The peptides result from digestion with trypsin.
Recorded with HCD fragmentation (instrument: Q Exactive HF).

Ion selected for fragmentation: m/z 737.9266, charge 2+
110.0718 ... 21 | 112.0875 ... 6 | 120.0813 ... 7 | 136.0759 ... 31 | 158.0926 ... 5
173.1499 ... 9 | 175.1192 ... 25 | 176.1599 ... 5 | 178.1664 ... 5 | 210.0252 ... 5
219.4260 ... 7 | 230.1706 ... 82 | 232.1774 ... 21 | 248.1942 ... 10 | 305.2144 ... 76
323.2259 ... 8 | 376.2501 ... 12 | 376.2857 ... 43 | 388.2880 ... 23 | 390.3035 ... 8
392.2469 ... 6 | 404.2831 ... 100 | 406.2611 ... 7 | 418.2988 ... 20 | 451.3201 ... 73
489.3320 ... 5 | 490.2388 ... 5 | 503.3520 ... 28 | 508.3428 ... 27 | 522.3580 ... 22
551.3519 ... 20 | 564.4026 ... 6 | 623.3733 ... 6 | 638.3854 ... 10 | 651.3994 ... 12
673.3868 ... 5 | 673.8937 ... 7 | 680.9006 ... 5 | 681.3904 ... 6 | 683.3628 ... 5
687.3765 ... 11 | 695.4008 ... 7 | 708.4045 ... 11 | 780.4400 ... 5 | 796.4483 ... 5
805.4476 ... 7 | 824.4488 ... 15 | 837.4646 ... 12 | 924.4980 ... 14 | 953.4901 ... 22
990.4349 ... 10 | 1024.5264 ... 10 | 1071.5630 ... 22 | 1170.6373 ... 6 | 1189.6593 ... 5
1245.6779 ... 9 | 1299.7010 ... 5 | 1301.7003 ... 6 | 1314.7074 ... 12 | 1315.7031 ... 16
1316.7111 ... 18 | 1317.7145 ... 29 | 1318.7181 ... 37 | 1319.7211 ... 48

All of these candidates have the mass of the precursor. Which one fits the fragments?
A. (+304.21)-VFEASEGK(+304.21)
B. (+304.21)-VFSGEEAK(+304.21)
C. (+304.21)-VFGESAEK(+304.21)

B: (+304.21)-VFSGEEAK(+304.21).

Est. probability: 0.99
Ions assigned: 451.3201 y1; 522.3580 y2; 651.3994 y3; 780.4400 y4; 837.4646 y5; 924.4980 y6; 1071.5630 y7; 404.2831 b1; 551.3519 b2; 638.3854 b3; 695.4008 b4; 824.4488 b5; 953.4901 b6; 1024.5264 b7; 376.2857 a1; 796.4483 a5; 120.0813 imm F; 305.2144 whole tag